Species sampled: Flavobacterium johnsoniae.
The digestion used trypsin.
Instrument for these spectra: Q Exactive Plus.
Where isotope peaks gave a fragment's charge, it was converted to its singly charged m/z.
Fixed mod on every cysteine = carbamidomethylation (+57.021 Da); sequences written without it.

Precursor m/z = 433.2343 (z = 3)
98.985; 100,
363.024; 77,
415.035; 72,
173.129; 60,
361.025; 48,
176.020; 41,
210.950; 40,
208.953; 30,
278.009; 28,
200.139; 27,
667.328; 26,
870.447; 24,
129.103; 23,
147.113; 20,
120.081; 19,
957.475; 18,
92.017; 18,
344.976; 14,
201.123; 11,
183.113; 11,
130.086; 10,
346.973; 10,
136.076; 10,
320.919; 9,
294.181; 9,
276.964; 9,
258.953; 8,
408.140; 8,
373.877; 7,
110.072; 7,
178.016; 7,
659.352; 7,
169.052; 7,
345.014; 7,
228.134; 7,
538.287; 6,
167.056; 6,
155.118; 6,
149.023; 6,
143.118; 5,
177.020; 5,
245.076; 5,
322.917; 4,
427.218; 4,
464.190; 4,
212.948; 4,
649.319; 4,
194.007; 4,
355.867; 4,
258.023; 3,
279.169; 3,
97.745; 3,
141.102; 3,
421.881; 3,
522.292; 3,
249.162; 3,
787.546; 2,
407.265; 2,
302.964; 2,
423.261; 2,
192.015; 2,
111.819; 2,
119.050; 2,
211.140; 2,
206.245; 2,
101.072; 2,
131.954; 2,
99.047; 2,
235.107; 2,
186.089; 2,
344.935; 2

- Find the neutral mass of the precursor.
  Mass (neutral) 1296.681 Da, computed as (m/z − 1.00728) × 3.

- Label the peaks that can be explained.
  - y1 +K, 147.113
- y2 +F, 294.181
- y3 +I, 407.265
- y4 +D, 522.292
- y5 +H, 659.352
- y7 +PN, 870.447
- y8 +S, 957.475
- b2 +NL, 228.134
- y1-H2O, 129.103
- y1-NH3, 130.086
- y7-NH3²⁺, 427.218
- a2, 200.139
- imm. H, 110.072
- imm. F, 120.081

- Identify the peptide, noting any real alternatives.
  NLLSPNHDIFK (99%)

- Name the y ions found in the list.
  y1, y2, y3, y4, y5, y7 and y8.

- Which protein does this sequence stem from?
  Uncharacterized lipoprotein YddW, UPF0748 family (SAMN05444388_106142, A0A1M5Q0T9), residues 145 to 155 (not unique: other genes encoding it, 1).

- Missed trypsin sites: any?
  No site was missed.

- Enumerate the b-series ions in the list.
  b2.